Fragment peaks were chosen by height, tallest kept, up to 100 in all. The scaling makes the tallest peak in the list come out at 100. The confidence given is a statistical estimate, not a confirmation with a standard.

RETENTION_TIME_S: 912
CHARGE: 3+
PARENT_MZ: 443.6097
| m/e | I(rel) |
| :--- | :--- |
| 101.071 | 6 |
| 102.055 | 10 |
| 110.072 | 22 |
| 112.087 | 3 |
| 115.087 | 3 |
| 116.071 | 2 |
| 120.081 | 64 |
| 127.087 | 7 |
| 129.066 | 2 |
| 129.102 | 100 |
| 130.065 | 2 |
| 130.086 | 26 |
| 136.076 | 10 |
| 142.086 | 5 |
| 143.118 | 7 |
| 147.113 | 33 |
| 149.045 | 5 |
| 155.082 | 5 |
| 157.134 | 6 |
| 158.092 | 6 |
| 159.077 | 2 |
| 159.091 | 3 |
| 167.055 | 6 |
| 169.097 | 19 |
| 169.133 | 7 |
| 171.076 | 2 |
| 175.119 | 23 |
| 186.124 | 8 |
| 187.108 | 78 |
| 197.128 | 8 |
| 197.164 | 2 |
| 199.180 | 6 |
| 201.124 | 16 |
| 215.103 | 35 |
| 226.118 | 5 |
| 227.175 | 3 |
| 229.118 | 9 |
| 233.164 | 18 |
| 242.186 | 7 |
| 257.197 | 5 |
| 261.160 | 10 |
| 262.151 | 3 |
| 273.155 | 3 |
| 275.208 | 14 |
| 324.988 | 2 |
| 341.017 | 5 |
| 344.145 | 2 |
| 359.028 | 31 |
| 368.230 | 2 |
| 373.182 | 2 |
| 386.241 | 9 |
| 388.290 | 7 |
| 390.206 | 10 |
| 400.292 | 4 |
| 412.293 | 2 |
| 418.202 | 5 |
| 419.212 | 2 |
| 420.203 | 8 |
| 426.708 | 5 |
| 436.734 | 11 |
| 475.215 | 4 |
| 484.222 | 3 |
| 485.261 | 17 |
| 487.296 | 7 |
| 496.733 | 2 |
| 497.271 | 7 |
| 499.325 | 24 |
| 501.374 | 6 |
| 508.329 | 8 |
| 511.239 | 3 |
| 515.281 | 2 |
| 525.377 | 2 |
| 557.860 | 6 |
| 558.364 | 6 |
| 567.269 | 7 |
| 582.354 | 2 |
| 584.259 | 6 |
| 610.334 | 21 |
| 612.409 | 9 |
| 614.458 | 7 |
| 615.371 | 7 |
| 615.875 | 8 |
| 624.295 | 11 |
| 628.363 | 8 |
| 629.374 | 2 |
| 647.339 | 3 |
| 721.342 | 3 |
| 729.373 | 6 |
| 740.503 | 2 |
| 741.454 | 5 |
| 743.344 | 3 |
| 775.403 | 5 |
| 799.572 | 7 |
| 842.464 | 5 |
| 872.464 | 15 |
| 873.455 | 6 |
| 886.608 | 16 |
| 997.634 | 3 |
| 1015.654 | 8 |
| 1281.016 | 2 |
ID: VDVESGKLIIKK - 0.99
Modifications: none
Precursor error: -0.2 ppm
Matched intensity: 44%
Protein: Phosphatidylinositol 3,4,5-trisphosphate 5-phosphatase 1 (INPP5D, Q92835)
Ions assigned: y1-H2O (129.102) | a2 (187.108) | b2 (215.103) | y1 (147.113) | y1-NH3 (130.086) | y9-H2O^2+ (499.325) | y8 (886.608) | y2 (275.208) | imm E (102.055) | internal SGKL (386.241) | y9 (1015.654) | y11^2+ 13C (615.875) | y9^2+ (508.329) | y7 (799.572) | y3 (388.290) | y11^2+ (615.371) | y5 (614.458) | y10^2+ 13C (558.364) | y10^2+ (557.860) | y4 (501.374) | y2-H2O (257.197) | y7^2+ (400.292) | internal SGK (273.155) | y9-H2O (997.634) | internal GKLI (412.293) | internal DVE (344.145)

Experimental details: The specimen is from Homo sapiens. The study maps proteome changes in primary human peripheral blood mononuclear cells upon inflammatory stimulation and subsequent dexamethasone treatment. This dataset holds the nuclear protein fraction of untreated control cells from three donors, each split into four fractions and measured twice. Sample conditions: material: peripheral blood mononuclear cells; treatment: untreated control; extract: nuclear proteins; method: Q Exactive LC-MS/MS. Proteins were cut into peptides with trypsin. Peptides were fragmented with HCD.